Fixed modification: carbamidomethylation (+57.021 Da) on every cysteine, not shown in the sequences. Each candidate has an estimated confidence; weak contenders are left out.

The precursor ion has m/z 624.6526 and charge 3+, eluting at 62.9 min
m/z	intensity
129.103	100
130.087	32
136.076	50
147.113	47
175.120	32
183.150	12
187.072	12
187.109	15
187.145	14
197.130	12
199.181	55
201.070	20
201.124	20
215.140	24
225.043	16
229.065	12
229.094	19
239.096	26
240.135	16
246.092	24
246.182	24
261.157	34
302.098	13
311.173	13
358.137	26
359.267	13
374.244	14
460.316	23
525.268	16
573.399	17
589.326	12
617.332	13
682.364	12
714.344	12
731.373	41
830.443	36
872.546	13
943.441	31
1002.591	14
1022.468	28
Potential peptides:
1. EKGLDVADDVVNNEINK, 0.90
Elemental formula: C78H130N22O31 | Monoisotopic mass: 1870.9272 Da | Precursor mass error: +4.7 ppm | Matched intensity: 45% | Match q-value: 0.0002 | Residues the ladder does not order: E1-D9, N13-E14
Marked peaks: 147.113 y1, 261.157 y2, 374.244 y3, 617.332 y5, 731.373 y6, 830.443 y7, 943.441 b9, 129.103 y1-H2O, 130.087 y1-NH3, 714.344 y6-NH3, 240.135 b2-H2O, 525.268 b5-H2O, 302.098 internal-ADD, 358.137 internal-NNE

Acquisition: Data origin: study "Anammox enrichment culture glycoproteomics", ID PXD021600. Species in the dataset: Candidatus Kuenenia stuttgartensis and Candidatus Brocadia sapporoensis. Sample details: material: enrichment culture biomass. Enzymatic digestion was performed using trypsin. Instrument = Q Exactive; fragmentation = HCD.